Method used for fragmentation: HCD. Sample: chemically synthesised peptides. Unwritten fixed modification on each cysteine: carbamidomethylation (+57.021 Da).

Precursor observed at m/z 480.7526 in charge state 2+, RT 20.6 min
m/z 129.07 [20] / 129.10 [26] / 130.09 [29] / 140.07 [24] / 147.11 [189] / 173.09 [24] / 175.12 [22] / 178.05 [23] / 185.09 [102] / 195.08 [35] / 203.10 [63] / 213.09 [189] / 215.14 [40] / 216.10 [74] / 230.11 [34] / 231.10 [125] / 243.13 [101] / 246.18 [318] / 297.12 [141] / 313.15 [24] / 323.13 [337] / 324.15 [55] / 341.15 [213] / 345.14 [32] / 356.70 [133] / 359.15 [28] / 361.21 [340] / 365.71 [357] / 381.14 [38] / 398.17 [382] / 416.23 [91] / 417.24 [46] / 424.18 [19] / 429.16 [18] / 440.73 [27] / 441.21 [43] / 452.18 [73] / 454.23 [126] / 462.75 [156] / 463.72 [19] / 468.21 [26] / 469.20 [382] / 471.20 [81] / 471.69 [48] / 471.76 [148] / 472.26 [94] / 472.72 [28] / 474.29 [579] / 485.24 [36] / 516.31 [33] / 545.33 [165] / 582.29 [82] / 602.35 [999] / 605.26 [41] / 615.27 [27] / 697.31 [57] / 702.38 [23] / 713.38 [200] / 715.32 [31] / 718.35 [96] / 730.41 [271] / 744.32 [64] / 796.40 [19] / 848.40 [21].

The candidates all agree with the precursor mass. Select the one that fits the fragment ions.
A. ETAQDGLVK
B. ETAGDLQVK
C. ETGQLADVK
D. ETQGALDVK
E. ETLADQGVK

D = ETQGALDVK. Count the b and y ions that match: 7 for A, 9 for B, 9 for C, 12 for D and 7 for E.

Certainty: 99%
Ion assignments: 602.35 -> y6, 474.29 -> y4, 398.17 -> b4-H2O, 469.20 -> b5-H2O, 365.71 -> y7 2+, 361.21 -> y3, 246.18 -> y2, 730.41 -> y7, 341.15 -> b3-H2O, 713.38 -> y7-NH3, 147.11 -> y1, 213.09 -> b2-H2O, 545.33 -> y5, 356.70 -> y7-H2O 2+, 231.10 -> b2, 416.23 -> y8 2+, 582.29 -> b6-H2O, 203.10 -> a2, 697.31 -> b7-H2O, 230.11 -> internal TQ, 715.32 -> b7, 130.09 -> y1-NH3, 359.15 -> b3, 129.10 -> y1-H2O, 129.07 -> internal GA